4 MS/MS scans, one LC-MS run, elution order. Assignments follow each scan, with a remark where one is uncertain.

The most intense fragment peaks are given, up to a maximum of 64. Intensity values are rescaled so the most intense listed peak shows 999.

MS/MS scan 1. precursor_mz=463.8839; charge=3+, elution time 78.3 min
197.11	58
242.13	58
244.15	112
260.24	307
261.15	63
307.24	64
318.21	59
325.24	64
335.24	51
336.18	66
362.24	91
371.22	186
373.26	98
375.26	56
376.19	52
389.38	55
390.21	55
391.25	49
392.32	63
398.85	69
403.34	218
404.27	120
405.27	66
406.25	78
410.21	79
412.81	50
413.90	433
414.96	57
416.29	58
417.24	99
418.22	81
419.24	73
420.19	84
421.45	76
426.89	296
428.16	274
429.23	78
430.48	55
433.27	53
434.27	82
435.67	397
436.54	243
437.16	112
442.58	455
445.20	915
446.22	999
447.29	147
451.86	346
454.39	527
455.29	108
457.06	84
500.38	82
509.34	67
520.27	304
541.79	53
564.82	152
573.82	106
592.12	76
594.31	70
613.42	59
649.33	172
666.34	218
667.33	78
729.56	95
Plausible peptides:
  LHIDDM[+15.9949]EFEPK 0.99
Monoisotopic mass: 1388.6282 Da | Bond coverage: 5 of 10 | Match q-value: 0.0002 | Protein's organism: Homo sapiens
Interpreted peaks: 244.15 -> y2+, 325.24 -> y5++, 362.24 -> b6-H2O++, 371.22 -> b6++, 373.26 -> y3+, 398.85 -> y6++, 435.67 -> b7++, 500.38 -> b8-H2O++, 509.34 -> b8++, 520.27 -> y4+, 564.82 -> b9-H2O++, 573.82 -> b9++, 594.31 -> b5+, 649.33 -> y5+

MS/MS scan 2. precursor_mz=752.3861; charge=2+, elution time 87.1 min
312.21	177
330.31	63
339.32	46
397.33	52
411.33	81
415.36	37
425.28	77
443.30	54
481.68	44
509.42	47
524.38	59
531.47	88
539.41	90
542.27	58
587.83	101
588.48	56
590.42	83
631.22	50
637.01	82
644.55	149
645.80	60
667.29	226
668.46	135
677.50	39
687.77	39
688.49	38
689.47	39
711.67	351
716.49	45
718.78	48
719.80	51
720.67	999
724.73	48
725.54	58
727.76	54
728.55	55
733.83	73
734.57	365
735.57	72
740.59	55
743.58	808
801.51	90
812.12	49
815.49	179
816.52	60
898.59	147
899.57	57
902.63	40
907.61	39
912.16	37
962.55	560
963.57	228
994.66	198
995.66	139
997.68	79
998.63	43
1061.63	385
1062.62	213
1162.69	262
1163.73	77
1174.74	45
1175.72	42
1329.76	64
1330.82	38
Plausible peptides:
  ESLIVFM[+15.9949]EQVHR 0.99
Monoisotopic mass: 1502.7551 Da | Bond coverage: 9 of 11 | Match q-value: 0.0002 | Protein's organism: Homo sapiens
Interpreted peaks: 312.21 -> b3-H2O+ or y2+, 330.31 -> b3+, 411.33 -> y3+, 415.36 -> a4+, 425.28 -> b4-H2O+, 443.30 -> b4+, 524.38 -> b5-H2O+, 531.47 -> y8++, 539.41 -> y4+, 542.27 -> b5+, 587.83 -> y9++, 644.55 -> y10++, 668.46 -> y5+, 689.47 -> b6+, 743.58 -> parent-H2O++, 815.49 -> y6+, 816.52 -> y6+ 13C, 962.55 -> y7+, 963.57 -> y7+ 13C, 1061.63 -> y8+, 1062.62 -> y8+ 13C, 1329.76 -> b11+, 1330.82 -> b11+ 13C

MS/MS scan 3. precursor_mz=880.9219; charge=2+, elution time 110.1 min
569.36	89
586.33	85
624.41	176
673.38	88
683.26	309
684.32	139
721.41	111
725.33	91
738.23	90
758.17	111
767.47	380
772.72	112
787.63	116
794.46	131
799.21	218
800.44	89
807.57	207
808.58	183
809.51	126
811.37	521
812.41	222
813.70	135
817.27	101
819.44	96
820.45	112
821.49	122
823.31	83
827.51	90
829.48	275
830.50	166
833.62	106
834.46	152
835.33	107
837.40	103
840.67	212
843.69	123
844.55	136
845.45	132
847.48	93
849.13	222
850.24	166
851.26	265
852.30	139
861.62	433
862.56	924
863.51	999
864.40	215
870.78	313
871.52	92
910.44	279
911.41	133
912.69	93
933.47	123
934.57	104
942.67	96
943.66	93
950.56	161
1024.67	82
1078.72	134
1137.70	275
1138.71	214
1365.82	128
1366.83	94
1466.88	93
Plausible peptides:
  M[+15.9949]FTDLNLVQNFQM[+15.9949]K 0.99
Monoisotopic mass: 1759.8273 Da | Bond coverage: 9 of 13 | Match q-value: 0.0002 | Protein's organism: Homo sapiens
Interpreted peaks: 569.36 -> y4+, 624.41 -> b5+, 683.26 -> y5+, 684.32 -> y5+ 13C, 721.41 -> b6-NH3+, 738.23 -> b6+, 807.57 -> y13++, 811.37 -> y6+, 812.41 -> y6+ 13C, 834.46 -> b7-NH3+, 851.26 -> b7+, 852.30 -> b7+ 13C, 910.44 -> y7+, 911.41 -> y7+ 13C, 933.47 -> b8-NH3+, 950.56 -> b8+, 1137.70 -> y9+, 1138.71 -> y9+ 13C, 1365.82 -> y11+, 1366.83 -> y11+ 13C, 1466.88 -> y12+

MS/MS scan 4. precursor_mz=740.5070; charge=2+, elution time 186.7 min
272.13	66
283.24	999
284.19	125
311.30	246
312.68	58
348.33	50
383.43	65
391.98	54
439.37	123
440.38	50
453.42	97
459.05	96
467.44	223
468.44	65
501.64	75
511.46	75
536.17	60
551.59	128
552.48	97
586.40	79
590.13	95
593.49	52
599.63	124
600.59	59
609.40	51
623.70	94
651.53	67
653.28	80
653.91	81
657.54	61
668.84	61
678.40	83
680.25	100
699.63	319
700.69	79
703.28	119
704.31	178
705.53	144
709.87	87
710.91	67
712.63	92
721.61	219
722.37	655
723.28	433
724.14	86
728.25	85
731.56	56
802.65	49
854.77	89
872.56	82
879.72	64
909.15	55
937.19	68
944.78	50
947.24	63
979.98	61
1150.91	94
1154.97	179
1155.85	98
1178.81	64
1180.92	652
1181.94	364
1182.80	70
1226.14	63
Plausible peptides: none found

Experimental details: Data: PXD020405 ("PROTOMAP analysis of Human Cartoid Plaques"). Organism of origin: Homo sapiens. Conditions of this sample: material: carotid atherosclerotic plaque tissue; clinical group: carotid atherosclerosis; method: SDS-PAGE in-gel tryptic digest, label-free LC-MS/MS; fraction: gel band 5. Protease used: trypsin. For these spectra the fragmentation method was CID. Expect fragment mass errors of up to 0.5 m/z.